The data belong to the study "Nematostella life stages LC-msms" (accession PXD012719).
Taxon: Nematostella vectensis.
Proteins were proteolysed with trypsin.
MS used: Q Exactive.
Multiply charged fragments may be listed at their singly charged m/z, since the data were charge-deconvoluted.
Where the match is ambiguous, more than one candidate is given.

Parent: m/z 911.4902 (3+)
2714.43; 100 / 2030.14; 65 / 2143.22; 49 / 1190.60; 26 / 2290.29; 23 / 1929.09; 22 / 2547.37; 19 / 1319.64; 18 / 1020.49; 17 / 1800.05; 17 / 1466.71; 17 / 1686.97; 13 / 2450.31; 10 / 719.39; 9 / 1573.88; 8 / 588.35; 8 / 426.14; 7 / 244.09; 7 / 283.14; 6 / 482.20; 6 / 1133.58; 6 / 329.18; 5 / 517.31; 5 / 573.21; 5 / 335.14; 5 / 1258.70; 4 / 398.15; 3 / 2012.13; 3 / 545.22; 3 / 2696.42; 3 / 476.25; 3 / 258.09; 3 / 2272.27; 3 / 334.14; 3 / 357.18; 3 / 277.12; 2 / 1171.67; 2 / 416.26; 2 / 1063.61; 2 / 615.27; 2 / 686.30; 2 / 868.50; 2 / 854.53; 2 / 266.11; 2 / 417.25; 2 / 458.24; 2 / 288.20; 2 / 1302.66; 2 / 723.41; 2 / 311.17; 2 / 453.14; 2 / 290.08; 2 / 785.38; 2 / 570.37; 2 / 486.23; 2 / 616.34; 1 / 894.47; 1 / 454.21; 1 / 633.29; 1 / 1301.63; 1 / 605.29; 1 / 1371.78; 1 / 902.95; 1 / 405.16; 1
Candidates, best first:
#1 QGPC[+57.0215]FLTELIQTIFTEQRPK[+57.0215]IR, probability 0.75
#2 other, probability 0.25
Peak assignments:
288.20  y2
570.37  y4
854.53  y6
616.34  y9++
723.41  y11++
1573.88  y12
1686.97  y13
1800.05  y14
1929.09  y15
2030.14  y16
2143.22  y17
2290.29  y18
2450.31  y19
2547.37  y20
283.14  b3
2012.13  y16-H2O
1063.61  y17-NH3++
2272.27  y18-H2O
266.11  b3-NH3
426.14  b4-NH3
573.21  b5-NH3
686.30  b6-NH3
258.09  internal PC[+57.0215]
405.16  internal PC[+57.0215]F